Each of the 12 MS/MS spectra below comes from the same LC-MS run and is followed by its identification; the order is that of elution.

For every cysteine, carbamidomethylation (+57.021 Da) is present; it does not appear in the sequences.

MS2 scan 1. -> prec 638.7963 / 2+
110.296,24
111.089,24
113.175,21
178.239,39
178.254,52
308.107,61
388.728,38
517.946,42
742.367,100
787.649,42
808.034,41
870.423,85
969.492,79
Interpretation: FCVQSGHTGQR
Estimated probability: 90%
Modified residues: only the fixed ones
Molecular formula: C52H81N19O17S
Monoisotopic mass: 1275.5779 Da
Precursor mass error: +0.2 ppm
Protein's organism: Caenorhabditis elegans
Identified fragments: 742.367 (y7) | 870.423 (y8) | 969.492 (y9) | 308.107 (b2)

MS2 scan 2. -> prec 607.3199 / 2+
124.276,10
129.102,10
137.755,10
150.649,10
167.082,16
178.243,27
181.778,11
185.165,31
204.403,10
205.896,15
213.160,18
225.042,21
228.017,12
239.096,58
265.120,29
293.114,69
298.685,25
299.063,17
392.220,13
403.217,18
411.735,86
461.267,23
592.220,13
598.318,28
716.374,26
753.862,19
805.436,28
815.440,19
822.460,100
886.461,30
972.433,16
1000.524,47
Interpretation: EYVPEAPRPR
Estimated probability: 90%
Modified residues: none
Molecular formula: C54H84N16O16
Monoisotopic mass: 1212.6251 Da
Precursor mass error: +0.1 ppm
Protein's organism: Caenorhabditis elegans
Identified fragments: 822.460 (y7) | 411.735 (y7^2) | 293.114 (b2) | 265.120 (a2) | 805.436 (y7-17) | 598.318 (precursor-18^2) | 298.685 (y5^2) | 461.267 (y8^2) | 403.217 (y7-17^2)

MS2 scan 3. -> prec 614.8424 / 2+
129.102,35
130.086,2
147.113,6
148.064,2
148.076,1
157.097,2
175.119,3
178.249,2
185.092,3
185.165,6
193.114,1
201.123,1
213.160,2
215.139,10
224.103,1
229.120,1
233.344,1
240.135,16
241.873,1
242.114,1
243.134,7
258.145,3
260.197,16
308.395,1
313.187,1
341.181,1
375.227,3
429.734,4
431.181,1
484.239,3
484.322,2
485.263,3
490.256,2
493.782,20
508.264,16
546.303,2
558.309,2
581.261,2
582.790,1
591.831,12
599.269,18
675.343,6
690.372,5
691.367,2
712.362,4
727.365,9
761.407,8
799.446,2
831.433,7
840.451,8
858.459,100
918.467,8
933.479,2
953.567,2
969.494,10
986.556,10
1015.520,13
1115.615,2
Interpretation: LEKPASLDDIK
Estimated probability: 99%
Modified residues: none
Molecular formula: C54H93N13O19
Monoisotopic mass: 1227.6711 Da
Precursor mass error: -0.7 ppm
Identified fragments: 858.459 (y8) | 129.102 (y1-18) | 493.782 (y9^2) | 599.269 (int. PASLDD) | 240.135 (int. EK-18) | 260.197 (y2) | 215.139 (a2) | 986.556 (y9) | 969.494 (b9) | 761.407 (y7) | 840.451 (y8-18) | 243.134 (b2) | 147.113 (y1) | 690.372 (y6) | 429.734 (y8^2) | 484.239 (int. PASLD) | 485.263 (y9-17^2) | 375.227 (y3) | 258.145 (int. EK) | 490.256 (y4) | 130.086 (y1-17) | 1115.615 (y10) | 558.309 (y10^2) | 201.123 (int. SL) | 431.181 (int. SLDD) | 229.120 (int. LD)

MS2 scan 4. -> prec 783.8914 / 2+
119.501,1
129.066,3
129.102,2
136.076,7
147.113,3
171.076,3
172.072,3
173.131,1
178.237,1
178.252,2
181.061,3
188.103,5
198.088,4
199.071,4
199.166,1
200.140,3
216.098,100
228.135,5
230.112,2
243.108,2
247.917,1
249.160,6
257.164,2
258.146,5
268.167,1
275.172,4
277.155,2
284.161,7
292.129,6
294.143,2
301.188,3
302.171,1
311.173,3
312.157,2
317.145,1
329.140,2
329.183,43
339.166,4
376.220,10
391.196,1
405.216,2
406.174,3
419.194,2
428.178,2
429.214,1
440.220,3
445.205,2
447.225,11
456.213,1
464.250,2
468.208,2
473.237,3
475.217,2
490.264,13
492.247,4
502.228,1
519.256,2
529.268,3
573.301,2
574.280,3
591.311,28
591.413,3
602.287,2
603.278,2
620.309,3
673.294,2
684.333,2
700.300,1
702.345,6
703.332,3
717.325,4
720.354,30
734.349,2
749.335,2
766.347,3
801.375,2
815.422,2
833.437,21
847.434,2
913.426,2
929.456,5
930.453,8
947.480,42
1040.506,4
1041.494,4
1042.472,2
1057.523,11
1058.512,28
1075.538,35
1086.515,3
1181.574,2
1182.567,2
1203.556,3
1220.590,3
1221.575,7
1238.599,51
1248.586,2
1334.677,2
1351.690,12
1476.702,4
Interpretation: TNLYQNLETNTQK
Estimated probability: 99%
Modified residues: none
Molecular formula: C66H107N19O25
Monoisotopic mass: 1565.7686 Da
Precursor mass error: -0.2 ppm
Protein's organism: Caenorhabditis elegans
Identified fragments: 216.098 (b2) | 1238.599 (y10) | 329.183 (b3) | 947.480 (y8) | 1075.538 (y9) | 720.354 (y6) | 1058.512 (y9-17) | 591.311 (y5) | 833.437 (y7) | 490.264 (y4) | 1351.690 (y11) | 1057.523 (y9-18) | 376.220 (y3) | 930.453 (y8-17) | 136.076 (imm Y) | 1221.575 (y10-17) | 702.345 (y6-18) | 292.129 (int. YQ) | 249.160 (int. LY-28) | 258.146 (y2-17) | 188.103 (a2) | 228.135 (int. NL) | 492.247 (b4) | 275.172 (y2) | 199.071 (b2-17) | 717.325 (b6-17) | 198.088 (b2-18) | 620.309 (b5) | 1220.590 (y10-18) | 574.280 (y5-17) | 147.113 (y1) | 301.188 (a3) | 529.268 (y9-18^2) | 473.237 (y4-17) | 200.140 (int. NL-28) | 311.173 (b3-18) | 703.332 (y6-17) | 406.174 (int. YQN) | 277.155 (int. LY) | 464.250 (a4) | 519.256 (int. NLYQ) | 847.434 (b7) | 243.108 (int. QN) | 445.205 (int. TNTQ) | 815.422 (y7-18) | 603.278 (b5-17) | 230.112 (int. TQ) | 475.217 (b4-17) | 573.301 (y5-18) | 129.102 (y1-18) | 312.157 (b3-17) | 257.164 (y2-18) | 734.349 (b6) | 405.216 (int. LYQ) | 317.145 (int. TNT) | 391.196 (int. NLY)

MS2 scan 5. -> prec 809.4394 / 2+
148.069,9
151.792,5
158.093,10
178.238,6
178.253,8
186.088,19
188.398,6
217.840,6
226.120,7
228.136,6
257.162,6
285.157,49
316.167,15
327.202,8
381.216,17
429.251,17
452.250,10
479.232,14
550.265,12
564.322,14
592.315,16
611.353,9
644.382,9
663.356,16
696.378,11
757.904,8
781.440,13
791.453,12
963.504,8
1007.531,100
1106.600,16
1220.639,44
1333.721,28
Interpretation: NAVINVPEHTGTPLR
Estimated probability: 99%
Modified residues: none
Molecular formula: C70H116N22O22
Monoisotopic mass: 1616.8635 Da
Precursor mass error: +0.5 ppm
Protein's organism: Caenorhabditis elegans
Identified fragments: 1007.531 (y9) | 285.157 (b3) | 1220.639 (y11) | 1333.721 (y12) | 186.088 (b2) | 381.216 (b4-17) | 1106.600 (y10) | 781.440 (y7) | 158.093 (a2) | 644.382 (y6) | 611.353 (b6) | 327.202 (int. VIN) | 257.162 (a3) | 228.136 (int. IN)

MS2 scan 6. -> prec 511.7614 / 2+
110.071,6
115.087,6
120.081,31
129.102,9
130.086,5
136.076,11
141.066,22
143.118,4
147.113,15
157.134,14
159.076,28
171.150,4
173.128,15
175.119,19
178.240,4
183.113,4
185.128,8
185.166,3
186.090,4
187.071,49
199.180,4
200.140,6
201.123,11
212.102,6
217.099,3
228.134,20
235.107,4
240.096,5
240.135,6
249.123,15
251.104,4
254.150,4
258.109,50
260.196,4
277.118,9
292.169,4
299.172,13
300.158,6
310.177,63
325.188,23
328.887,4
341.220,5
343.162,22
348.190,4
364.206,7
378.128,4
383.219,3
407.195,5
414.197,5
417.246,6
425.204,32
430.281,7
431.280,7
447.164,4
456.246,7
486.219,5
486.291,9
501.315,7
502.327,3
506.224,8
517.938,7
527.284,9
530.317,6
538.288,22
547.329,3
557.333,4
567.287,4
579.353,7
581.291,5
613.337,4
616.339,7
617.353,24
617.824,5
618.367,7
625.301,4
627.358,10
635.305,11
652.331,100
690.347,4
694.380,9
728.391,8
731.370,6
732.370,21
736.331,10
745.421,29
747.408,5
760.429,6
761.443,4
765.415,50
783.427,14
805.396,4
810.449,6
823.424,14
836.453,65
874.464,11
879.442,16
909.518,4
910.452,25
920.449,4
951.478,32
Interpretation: ADALNIDYK
Estimated probability: 99%
Modified residues: none
Molecular formula: C45H71N11O16
Monoisotopic mass: 1021.5080 Da
Precursor mass error: +0.2 ppm
Protein's organism: Caenorhabditis elegans
Identified fragments: 652.331 (y5) | 836.453 (y7) | 310.177 (y2) | 765.415 (y6) | 258.109 (b3) | 187.071 (b2) | 951.478 (y8) | 425.204 (y3) | 159.076 (a2) | 538.288 (y4) | 343.162 (int. NID) | 228.134 (int. LN) | 147.113 (y1) | 157.134 (int. AL-28) | 299.172 (int. ALN) | 635.305 (y5-17) | 136.076 (imm Y) | 129.102 (y1-18) | 185.128 (int. AL) | 506.224 (int. NIDY) | 456.246 (int. LNID) | 200.140 (int. LN-28) | 300.158 (int. DAL) | 240.096 (b3-18) | 407.195 (y3-18) | 130.086 (y1-17) | 747.408 (y6-18) | 341.220 (int. LNI) | 581.291 (b6-17) | 414.197 (int. DALN)

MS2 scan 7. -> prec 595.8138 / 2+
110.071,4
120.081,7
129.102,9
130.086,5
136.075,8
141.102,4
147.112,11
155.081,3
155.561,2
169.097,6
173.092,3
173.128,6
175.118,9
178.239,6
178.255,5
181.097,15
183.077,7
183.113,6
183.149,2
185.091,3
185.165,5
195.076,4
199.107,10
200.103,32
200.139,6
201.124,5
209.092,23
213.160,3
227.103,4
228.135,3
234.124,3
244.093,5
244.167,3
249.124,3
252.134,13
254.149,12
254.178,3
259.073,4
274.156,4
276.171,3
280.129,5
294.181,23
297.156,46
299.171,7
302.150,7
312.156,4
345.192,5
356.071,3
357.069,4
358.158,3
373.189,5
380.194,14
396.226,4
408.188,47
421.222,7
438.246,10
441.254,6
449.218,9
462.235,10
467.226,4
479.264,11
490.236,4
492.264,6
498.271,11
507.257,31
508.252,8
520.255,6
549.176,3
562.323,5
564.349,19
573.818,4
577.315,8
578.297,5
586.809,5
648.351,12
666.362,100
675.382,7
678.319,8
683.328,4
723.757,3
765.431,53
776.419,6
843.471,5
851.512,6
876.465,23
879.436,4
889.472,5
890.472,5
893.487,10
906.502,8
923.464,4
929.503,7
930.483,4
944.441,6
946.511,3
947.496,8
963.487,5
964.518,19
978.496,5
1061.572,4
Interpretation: EPAQVAPGFFK
Estimated probability: 99%
Modified residues: none
Molecular formula: C57H83N13O15
Monoisotopic mass: 1189.6132 Da
Precursor mass error: -0.1 ppm
Protein's organism: Caenorhabditis elegans
Identified fragments: 666.362 (y6) | 765.431 (y7) | 408.188 (b4-18) | 297.156 (int. PAQ) | 200.103 (int. AQ) | 507.257 (b5-18) | 876.465 (y8-17) | 209.092 (b2-18) | 294.181 (y2) | 964.518 (y9) | 147.112 (y1) | 498.271 (y4) | 893.487 (y8) | 199.107 (a2) | 129.102 (y1-18) | 449.218 (int. PGFF) | 947.496 (y9-17) | 299.171 (int. AQV) | 120.081 (imm F) | 302.150 (int. PGF) | 441.254 (y3) | 169.097 (int. PA) | 200.139 (int. QV-28) | 586.809 (precursor-18^2) | 130.086 (y1-17) | 373.189 (int. APGF) | 280.129 (b3-18) | 578.297 (b6-18) | 879.436 (b9-18) | 396.226 (int. PAQV) | 141.102 (int. PA-28) | 1061.572 (y10) | 227.103 (b2) | 228.135 (int. QV) | 276.171 (y2-18) | 155.081 (int. PG)

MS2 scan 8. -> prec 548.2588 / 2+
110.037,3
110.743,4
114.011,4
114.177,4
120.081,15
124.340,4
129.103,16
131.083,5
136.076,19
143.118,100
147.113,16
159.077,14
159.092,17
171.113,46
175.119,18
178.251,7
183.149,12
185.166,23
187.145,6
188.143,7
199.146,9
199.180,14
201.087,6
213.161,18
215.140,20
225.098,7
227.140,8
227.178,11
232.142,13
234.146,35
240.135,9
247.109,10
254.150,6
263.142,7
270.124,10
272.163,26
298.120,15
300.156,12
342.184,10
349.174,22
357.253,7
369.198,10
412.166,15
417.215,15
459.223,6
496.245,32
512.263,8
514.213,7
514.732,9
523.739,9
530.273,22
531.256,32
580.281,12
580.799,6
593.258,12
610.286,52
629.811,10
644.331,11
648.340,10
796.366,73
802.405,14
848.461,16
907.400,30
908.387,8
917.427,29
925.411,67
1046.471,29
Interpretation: GLEWNFDSK
Estimated probability: 99%
Modified residues: none
Molecular formula: C50H70N12O16
Monoisotopic mass: 1094.5033 Da
Precursor mass error: -0.2 ppm
Protein's organism: Caenorhabditis elegans
Identified fragments: 143.118 (a2) | 796.366 (y6) | 925.411 (y7) | 610.286 (y5) | 171.113 (b2) | 234.146 (y2) | 496.245 (y4) | 907.400 (y7-18) | 272.163 (a3) | 349.174 (y3) | 159.092 (imm W) | 129.103 (y1-18) | 147.113 (y1) | 120.081 (imm F) | 593.258 (y5-17) | 300.156 (b3) | 908.387 (y7-17)

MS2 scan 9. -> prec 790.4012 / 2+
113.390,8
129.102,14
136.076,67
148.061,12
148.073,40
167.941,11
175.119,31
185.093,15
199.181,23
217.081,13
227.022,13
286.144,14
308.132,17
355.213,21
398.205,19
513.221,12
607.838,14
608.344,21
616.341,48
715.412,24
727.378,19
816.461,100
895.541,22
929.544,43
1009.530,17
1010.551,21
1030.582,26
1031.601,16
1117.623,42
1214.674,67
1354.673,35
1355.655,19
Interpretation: SDYPSTITVAQLER
Estimated probability: 99%
Modified residues: none
Molecular formula: C68H110N18O25
Monoisotopic mass: 1578.7890 Da
Precursor mass error: -0.7 ppm
Protein's organism: Caenorhabditis elegans
Identified fragments: 816.461 (y7) | 1214.674 (y11) | 136.076 (imm Y) | 616.341 (y5) | 929.544 (y8) | 1117.623 (y10) | 175.119 (y1) | 1030.582 (y9) | 715.412 (y6) | 608.344 (y11^2 iso1) | 185.093 (int. PS) | 607.838 (y11^2)

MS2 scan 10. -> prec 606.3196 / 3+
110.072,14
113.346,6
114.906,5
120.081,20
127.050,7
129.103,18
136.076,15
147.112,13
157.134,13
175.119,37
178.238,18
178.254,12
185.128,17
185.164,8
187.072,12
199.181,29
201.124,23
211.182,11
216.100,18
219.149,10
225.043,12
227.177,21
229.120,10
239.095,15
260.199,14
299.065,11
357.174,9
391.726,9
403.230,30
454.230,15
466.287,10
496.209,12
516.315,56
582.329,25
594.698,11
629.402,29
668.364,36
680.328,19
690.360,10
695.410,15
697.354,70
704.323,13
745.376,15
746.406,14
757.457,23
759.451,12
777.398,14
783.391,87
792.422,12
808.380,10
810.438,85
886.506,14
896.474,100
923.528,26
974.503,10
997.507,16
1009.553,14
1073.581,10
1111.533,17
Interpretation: FVDQLAAGEEGAILLDR
Estimated probability: 90%
Modified residues: none
Molecular formula: C80H129N21O27
Monoisotopic mass: 1815.9367 Da
Precursor mass error: +0.2 ppm
Protein's organism: Caenorhabditis elegans
Identified fragments: 516.315 (y4) | 175.119 (y1) | 403.230 (y3) | 629.402 (y5) | 757.457 (y7) | 120.081 (imm F) | 777.398 (y15-17^2) | 886.506 (y8) | 219.149 (a2)

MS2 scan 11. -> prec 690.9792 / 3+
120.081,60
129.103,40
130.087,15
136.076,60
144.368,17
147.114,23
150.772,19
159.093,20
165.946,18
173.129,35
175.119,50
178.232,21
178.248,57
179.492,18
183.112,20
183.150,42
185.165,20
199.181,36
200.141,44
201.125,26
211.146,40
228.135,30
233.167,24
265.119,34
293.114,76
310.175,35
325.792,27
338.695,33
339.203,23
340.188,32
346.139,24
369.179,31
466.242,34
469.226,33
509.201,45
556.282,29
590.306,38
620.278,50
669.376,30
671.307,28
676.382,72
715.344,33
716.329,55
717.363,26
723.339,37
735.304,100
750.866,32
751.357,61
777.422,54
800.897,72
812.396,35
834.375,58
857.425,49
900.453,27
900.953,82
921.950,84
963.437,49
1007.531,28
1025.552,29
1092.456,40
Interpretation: YEFSIPLEEEVDYM[Oxidation]YK
Estimated probability: 99%
Modified residues: oxidation on M14
Molecular formula: C96H135N17O32S
Monoisotopic mass: 2069.9180 Da
Precursor mass error: -1.1 ppm
Protein's organism: Caenorhabditis elegans
Identified fragments: 735.304 (y5) | 293.114 (b2) | 136.076 (imm Y) | 120.081 (imm F) | 834.375 (y6) | 716.329 (y11^2) | 620.278 (y4) | 509.201 (b4-18) | 1092.456 (y8) | 129.103 (y1-18) | 310.175 (y2) | 265.119 (a2) | 340.188 (int. PLE) | 556.282 (y4-64) | 671.307 (y5-64) | 147.114 (y1) | 130.087 (y1-17)

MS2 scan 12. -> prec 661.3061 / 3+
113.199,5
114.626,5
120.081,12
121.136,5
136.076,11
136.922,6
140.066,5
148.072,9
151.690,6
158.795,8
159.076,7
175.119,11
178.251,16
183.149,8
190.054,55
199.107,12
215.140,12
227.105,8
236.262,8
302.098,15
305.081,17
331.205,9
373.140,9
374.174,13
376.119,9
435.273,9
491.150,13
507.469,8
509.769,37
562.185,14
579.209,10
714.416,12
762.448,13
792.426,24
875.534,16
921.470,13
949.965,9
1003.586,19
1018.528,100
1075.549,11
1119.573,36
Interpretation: [Acetyl]-M[Oxidation]DADASTITPEELDFIR
Estimated probability: 99%
Modified residues: acetylation on the N-terminus and oxidation on M1
Molecular formula: C84H132N20O33S
Monoisotopic mass: 1980.8986 Da
Precursor mass error: -1.1 ppm
Protein's organism: Caenorhabditis elegans
Identified fragments: 1018.528 (y8) | 190.054 (b1) | 509.769 (y8^2) | 1119.573 (y9) | 792.426 (y6) | 305.081 (b2) | 302.098 (int. DAD) | 562.185 (b5) | 491.150 (b4) | 921.470 (y7) | 215.140 (int. TI) | 199.107 (int. TP) | 120.081 (imm F) | 175.119 (y1) | 435.273 (y3) | 373.140 (int. DADA) | 376.119 (b3) | 227.105 (int. PE) | 159.076 (int. AS)

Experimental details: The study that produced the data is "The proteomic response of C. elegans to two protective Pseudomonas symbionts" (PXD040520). Organism: Caenorhabditis elegans. Experimental condition: material: whole body; genotype: wild type; treatment: Escherichia coli OP50 (control); time: 12 h post L4 (young adult); medium: peptone-free medium plates. Peptides were produced with trypsin as the protease. Spectra were recorded on Orbitrap Fusion Lumos using HCD fragmentation.